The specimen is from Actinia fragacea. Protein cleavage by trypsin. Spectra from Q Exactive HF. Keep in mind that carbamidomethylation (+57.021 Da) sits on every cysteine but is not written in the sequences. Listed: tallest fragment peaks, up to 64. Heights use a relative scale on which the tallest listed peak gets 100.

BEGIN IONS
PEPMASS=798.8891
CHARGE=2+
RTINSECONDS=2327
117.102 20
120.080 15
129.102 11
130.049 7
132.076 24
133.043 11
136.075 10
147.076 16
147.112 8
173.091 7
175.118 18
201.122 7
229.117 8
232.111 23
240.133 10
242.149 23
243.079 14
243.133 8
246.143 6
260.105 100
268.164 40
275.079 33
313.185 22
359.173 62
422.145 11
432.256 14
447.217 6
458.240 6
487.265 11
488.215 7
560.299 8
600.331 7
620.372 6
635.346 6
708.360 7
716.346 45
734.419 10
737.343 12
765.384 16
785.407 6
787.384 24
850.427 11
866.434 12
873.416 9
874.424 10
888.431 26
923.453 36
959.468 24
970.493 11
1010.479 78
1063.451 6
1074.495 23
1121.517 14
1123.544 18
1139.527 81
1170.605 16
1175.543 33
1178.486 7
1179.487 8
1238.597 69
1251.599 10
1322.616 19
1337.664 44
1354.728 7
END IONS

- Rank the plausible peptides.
  VCVVESGTGFEGTVR [almost certain, 99%]

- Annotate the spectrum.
  y1: 175.12
y4: 432.26
y6: 708.36
y7: 765.38
y8: 866.43
y9: 923.45
y10: 1010.48
y11: 1139.53
y12: 1238.60
y13: 1337.66
b2: 260.11
b3: 359.17
b4: 458.24
y11-18: 1121.52
a2: 232.11
int(TV): 201.12
int(VE): 229.12
int(CVVE): 488.22
imm F: 120.08
imm C(cam): 133.04

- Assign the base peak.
  Identity of m/z 260.105: b2 - the first 2 residues (VC), charge 1+.

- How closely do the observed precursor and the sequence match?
  The calculated m/z is 798.8880, so the error is +1.4 ppm.

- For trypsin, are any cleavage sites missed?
  No site was missed.